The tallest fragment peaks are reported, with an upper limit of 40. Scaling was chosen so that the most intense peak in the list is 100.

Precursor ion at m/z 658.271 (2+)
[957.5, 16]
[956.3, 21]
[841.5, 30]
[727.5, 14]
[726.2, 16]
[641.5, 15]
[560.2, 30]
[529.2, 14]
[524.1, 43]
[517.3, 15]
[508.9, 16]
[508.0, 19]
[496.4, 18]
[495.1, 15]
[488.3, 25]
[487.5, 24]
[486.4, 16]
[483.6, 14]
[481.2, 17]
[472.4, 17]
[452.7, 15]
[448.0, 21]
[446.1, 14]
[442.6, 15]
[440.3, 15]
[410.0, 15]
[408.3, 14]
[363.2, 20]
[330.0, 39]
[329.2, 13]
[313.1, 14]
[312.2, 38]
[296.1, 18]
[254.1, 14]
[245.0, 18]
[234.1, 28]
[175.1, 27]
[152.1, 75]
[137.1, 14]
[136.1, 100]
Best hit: unknown
Neutral mass: 1314.527 Da

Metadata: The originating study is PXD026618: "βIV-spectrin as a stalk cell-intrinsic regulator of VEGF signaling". Derived from Mus musculus. Measured on Orbitrap Fusion Lumos. Expect fragment mass errors of up to 0.5 m/z.